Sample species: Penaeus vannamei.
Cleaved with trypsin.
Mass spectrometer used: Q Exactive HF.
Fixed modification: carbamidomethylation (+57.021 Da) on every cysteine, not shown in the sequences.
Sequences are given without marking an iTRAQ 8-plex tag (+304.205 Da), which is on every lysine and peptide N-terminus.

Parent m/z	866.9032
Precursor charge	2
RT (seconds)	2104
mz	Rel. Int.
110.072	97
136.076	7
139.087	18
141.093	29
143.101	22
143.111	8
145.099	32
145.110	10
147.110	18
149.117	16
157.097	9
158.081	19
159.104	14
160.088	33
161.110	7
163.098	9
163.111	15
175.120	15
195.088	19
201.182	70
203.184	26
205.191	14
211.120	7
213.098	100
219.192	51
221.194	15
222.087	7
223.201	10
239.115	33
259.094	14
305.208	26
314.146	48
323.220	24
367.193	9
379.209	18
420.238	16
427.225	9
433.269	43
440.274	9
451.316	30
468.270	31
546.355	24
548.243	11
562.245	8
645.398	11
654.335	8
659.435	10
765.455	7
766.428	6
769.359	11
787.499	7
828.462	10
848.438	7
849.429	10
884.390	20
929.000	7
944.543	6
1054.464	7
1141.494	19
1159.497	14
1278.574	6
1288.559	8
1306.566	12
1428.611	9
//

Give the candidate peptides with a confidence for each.
YGEDDSTSFITHG
Assignment confidence: 0.99

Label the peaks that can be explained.
110.072 (imm H) | 136.076 (imm Y) | 195.088 (y2-H2O) | 213.098 (y2) | 305.208 (cleaved tag) | 314.146 (y3) | 427.225 (y4) | 440.274 (a1) | 468.270 (b1) | 654.335 (b3) | 769.359 (b4) | 884.390 (b5) | 1054.464 (b7-H2O) | 1141.494 (b8-H2O) | 1159.497 (b8) | 1278.574 (a9) | 1288.559 (b9-H2O) | 1306.566 (b9)

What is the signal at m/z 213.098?
The peak at m/z 213.098 comes from y2, that is, the last 2 residues (HG), charge 1+.

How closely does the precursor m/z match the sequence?
Error in ppm: +1.4 (calculated m/z 866.9020).